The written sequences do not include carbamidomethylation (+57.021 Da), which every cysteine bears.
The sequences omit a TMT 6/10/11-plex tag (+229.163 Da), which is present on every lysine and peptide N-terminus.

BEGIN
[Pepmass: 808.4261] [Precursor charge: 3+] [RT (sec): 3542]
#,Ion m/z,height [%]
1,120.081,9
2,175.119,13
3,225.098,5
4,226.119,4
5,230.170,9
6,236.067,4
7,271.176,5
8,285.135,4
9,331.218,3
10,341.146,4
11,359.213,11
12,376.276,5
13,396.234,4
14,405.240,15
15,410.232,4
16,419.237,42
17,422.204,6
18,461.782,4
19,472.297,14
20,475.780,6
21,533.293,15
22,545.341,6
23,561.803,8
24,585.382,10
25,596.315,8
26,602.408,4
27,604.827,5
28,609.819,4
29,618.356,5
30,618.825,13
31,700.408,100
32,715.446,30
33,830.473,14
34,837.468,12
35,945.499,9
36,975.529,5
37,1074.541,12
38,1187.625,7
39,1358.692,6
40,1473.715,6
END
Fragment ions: 700.41 is b4 | 419.24 is b5^2 | 715.45 is y7 | 533.29 is b7^2 | 830.47 is y8 | 472.30 is b2 | 618.83 is b9^2 | 175.12 is y1 | 1074.54 is y10 | 837.47 is b5 | 359.21 is b1 | 585.38 is b3 | 945.50 is y9 | 230.17 is intact tag | 561.80 is b8^2 | 1187.63 is y11 | 1473.72 is y14 | 475.78 is b6^2 | 545.34 is y5 | 1358.69 is y13 | 271.18 is y2-NH3 | 410.23 is b5-H2O^2 | 609.82 is b9-H2O^2 | 331.22 is a1
Peptide call: EILDHLDGNLEDDGLSGLLR, probability 0.99
Calculated mass: 2422.2543 Da
Precursor mass error: +0.9 ppm
Intensity explained: 80%
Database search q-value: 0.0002
Protein: Ubiquitin carboxyl-terminal hydrolase 34 (Usp34, A0A8I5ZVK3)
Species: Rattus norvegicus
Measured neutral mass: 2422.256 Da

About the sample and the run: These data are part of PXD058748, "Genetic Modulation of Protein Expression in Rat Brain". In terms of species, the sample is from Rattus norvegicus. Conditions of this sample: material: whole brain. enzyme=trypsin. Fragmentation by HCD; spectra measured on Orbitrap Fusion.